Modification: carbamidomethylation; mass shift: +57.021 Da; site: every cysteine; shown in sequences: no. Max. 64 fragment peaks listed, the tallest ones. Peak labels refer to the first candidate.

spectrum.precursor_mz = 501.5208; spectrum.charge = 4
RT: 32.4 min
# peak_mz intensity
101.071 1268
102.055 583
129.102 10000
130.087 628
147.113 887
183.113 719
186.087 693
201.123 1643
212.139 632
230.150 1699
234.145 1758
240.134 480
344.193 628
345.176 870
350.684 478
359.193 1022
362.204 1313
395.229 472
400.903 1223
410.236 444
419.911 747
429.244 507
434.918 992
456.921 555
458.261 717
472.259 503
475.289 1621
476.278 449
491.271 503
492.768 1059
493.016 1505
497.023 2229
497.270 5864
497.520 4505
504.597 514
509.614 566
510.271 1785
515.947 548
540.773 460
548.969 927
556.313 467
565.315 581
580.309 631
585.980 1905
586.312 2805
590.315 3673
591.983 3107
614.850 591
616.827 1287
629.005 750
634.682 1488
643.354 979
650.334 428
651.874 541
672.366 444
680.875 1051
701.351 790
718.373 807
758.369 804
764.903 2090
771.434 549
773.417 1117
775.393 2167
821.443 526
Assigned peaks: 147.11 -> y1; 234.15 -> y2; 362.20 -> y3; 475.29 -> y4; 590.32 -> y5; 718.37 -> y6; 775.39 -> y7; 616.83 -> y11 2+; 680.88 -> y12 2+; 773.42 -> y14 2+; 515.95 -> y14 3+; 548.97 -> y15 3+; 591.98 -> y16 3+; 634.68 -> y17 3+; 230.15 -> b2; 359.19 -> b3; 458.26 -> b4; 771.43 -> b7; 565.32 -> b10 2+; 614.85 -> b11 2+; 410.24 -> b11 3+; 429.24 -> b12 3+; 764.90 -> b14 2+; 510.27 -> b14 3+; 821.44 -> b15 2+; 129.10 -> y1-H2O; 130.09 -> y1-NH3; 344.19 -> y3-H2O; 345.18 -> y3-NH3; 701.35 -> y6-NH3; 350.68 -> y6-H2O 2+; 758.37 -> y7-NH3; 672.37 -> y12-NH3 2+; 212.14 -> b2-H2O; 556.31 -> b10-H2O 2+; 497.02 -> p-H2O 4+; 497.27 -> p-NH3 4+; 186.09 -> internal GQ; 101.07 -> Q immonium; 102.06 -> E immonium; 497.52 -> p-NH3 4+ iso1
Assignment: TKEVGQKTKEVGQDIQSK
ID confidence: fairly confident, 90%
Matched intensity: 76%
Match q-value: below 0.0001

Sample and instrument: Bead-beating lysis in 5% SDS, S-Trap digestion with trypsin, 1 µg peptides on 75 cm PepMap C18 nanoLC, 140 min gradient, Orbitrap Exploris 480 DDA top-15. Sample details: material: tempeh; extract: SDS lysate, S-Trap tryptic peptides. Digestion was done with trypsin. MS2 spectra: HCD, acquired on Orbitrap Exploris 480.